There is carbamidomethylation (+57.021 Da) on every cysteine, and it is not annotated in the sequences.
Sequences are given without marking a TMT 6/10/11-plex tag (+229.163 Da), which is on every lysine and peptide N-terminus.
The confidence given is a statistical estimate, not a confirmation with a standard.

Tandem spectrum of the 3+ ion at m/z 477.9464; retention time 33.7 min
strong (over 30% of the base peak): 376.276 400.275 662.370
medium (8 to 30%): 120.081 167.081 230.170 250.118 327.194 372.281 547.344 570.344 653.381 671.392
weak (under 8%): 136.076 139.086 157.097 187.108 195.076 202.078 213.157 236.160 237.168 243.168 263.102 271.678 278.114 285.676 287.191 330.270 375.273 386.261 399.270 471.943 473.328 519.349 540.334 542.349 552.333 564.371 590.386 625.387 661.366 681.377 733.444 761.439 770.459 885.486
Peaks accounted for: imm. F at 120.081, int S(-18.01)P-CO at 139.086, int S(-18.01)P at 167.081, cleaved tag at 230.170, y2++ at 237.168, int FD at 263.102, y3++ at 271.678, b1 at 287.191, y4-H2O++ at 327.194, a2 at 372.281, y1 at 376.276, b2 at 400.275, p-H2O+++ at 471.943, y2 at 473.328, a3 at 519.349, y3 at 542.349, b3 at 547.344, y4-H2O at 653.381, b4 at 662.370, y4 at 671.392, a5 at 733.444, b5 at 761.439, y5 at 770.459, y6 at 885.486
Candidate: GIFDVES(-18.01)PK 85%
Mods: dehydration on S7 | Chemical formula: C61[13C]8H108N12[15N]2O18 | Calculated monoisotopic mass: 1430.8175 Da | Mass error: -0.1 ppm | Explained intensity: 83% | Backbone bonds with an ion: 8 of 8 | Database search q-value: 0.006 | Precursor neutral mass: 1430.817 Da

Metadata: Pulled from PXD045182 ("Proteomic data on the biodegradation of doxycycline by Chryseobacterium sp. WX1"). The sample originates from Chryseobacterium sp. P567. Digestion was done with trypsin. The spectra come from Orbitrap Exploris 480, and fragmentation was by HCD.